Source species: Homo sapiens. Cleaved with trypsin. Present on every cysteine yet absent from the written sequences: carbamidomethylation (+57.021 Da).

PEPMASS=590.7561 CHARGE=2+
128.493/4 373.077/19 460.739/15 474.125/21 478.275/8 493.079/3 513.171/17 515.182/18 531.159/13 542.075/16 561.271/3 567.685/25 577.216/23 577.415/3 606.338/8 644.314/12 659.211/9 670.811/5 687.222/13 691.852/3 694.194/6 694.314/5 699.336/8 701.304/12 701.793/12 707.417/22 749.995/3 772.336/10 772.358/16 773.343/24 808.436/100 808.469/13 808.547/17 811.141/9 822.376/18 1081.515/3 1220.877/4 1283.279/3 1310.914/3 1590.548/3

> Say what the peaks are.
474.125 b3; 373.077 b2; 606.338 y5; 478.275 y4

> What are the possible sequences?
Y(+79.97)ETTQVFGR 99%